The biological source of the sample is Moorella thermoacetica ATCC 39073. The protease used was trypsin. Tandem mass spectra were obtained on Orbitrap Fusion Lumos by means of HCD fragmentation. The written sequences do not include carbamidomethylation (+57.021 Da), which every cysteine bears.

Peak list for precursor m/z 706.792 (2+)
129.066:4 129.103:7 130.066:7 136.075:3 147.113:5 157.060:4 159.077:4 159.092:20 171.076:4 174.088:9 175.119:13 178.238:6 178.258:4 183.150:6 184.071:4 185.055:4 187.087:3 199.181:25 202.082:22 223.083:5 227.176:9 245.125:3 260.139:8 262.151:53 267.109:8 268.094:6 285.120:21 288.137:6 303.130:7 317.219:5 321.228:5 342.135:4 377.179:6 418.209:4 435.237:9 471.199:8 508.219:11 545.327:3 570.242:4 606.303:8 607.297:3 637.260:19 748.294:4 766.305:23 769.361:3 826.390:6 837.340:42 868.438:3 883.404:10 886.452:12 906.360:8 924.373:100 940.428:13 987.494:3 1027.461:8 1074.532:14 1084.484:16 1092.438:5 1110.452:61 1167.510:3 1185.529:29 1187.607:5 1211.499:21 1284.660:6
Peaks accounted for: 175.12 -> y1, 262.15 -> y2, 377.18 -> y3, 508.22 -> y4, 637.26 -> y5, 766.31 -> y6, 837.34 -> y7, 924.37 -> y8, 1110.45 -> y9, 1211.50 -> y10, 202.08 -> b2, 303.13 -> b3, 245.13 -> y2-NH3, 748.29 -> y6-H2O, 906.36 -> y8-H2O, 1092.44 -> y9-H2O, 184.07 -> b2-H2O, 185.06 -> b2-NH3, 285.12 -> b3-H2O, 471.20 -> b4-H2O, 174.09 -> a2, 159.08 -> SA internal, 159.09 -> imm(W)
Ranked matches: {"NSTWSAEEMDSR": "99%"}
Elemental formula: C56H85N17O24S
Theoretical neutral mass: 1411.5674 Da
Bond coverage: 10 of 11
From protein: Pyruvate:ferredoxin oxidoreductase (Moth_0064, Q2RMD6)
Protein positions: 510-521
Organism: Moorella thermoacetica
Precursor neutral mass: 1411.569 Da
Specificity: one end was not made by the enzyme
Order not fixed by the main ion series: N1-S2